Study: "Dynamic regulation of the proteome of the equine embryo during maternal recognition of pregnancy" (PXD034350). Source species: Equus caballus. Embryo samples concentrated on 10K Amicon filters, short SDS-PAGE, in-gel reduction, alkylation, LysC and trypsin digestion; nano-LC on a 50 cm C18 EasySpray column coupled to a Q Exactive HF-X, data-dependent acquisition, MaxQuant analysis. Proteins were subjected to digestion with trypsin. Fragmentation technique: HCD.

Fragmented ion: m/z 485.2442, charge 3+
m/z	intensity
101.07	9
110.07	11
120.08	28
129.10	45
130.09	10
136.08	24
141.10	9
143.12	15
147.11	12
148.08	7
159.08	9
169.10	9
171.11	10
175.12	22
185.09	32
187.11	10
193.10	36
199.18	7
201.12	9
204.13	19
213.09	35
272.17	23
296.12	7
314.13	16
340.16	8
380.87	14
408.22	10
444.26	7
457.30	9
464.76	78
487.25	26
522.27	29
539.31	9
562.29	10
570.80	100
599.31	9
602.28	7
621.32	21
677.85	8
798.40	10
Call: DPTPDLC[+57.0215]VQRPR
Probability correct: 99%
Other possibilities: none in contention
Bonds covered: 7 of 11
Observed mass: 1452.711 Da
Stretches of unproven order: D1-P2, C7-R10
Matched peaks: imm. Q (101.07), y1+ (175.12), a2+ (185.09), b2+ (213.09), y2+ (272.17), b3-H2O+ (296.12), b3+ (314.13), y9+++ (380.87), y6++ (408.22), y7++ (464.76), y8++ (522.27), y4-NH3+ (539.31), y9-NH3++ (562.29), y9++ (570.80), y10++ (621.32), y6-NH3+ (798.40)